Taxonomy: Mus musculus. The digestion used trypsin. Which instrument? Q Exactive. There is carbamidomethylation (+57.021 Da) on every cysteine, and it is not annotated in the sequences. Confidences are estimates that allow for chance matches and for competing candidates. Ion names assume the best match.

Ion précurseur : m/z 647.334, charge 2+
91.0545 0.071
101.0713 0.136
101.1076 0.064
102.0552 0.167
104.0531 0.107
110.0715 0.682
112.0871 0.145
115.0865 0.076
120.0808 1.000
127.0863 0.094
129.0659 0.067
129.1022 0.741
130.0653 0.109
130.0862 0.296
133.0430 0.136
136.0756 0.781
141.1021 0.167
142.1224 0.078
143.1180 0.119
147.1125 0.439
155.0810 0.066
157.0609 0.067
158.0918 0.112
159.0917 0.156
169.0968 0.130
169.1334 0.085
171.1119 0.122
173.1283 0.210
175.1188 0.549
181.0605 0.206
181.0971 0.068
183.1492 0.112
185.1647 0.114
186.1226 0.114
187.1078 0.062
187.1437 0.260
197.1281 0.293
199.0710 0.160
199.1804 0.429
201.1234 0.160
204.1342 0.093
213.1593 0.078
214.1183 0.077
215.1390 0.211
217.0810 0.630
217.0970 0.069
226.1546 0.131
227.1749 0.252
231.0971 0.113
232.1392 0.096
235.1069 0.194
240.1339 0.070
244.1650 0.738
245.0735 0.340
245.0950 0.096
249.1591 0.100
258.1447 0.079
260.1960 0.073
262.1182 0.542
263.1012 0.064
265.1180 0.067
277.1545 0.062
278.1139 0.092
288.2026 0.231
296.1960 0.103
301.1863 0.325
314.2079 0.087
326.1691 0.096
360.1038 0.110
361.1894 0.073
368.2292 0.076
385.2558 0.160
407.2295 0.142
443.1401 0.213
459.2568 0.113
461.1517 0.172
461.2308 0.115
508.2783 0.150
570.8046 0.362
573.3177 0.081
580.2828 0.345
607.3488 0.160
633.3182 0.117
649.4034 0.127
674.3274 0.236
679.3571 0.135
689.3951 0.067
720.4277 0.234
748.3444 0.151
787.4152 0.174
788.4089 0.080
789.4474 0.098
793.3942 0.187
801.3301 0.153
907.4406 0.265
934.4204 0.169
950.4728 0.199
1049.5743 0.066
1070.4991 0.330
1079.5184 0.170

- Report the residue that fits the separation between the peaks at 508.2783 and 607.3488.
  The residue mass of valine (V) is 99.0684, which matches the gap of 99.0705.

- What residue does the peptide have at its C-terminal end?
  Lysine (K).

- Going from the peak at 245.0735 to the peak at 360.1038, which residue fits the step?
  The two peaks differ by 115.0303; this matches aspartate (D), residue mass 115.0269.

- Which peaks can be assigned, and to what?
  147.1125: y1 +K
244.1650: y2 +P
407.2295: y3 +Y
508.2783: y4 +T
607.3488: y5 +V
720.4277: y6 +I
1049.5743: y9 +DTI
245.0735: b2 +DE
360.1038: b3 +D
461.1517: b4 +T
129.1022: y1-H2O
130.0862: y1-NH3
226.1546: y2-H2O
443.1401: b4-H2O
217.0810: a2
296.1960: internal IVT-H2O
314.2079: internal IVT
101.1076: immonium K
102.0552: immonium E
136.0756: immonium Y

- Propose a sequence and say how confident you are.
  DEDTIIVTYPK
Posterior probability: 0.99

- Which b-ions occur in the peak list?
  b2, b3 and b4.

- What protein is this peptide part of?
  Sulfotransferase 2A8 (Sult2a8, Q8BGL3), residues 34 to 44.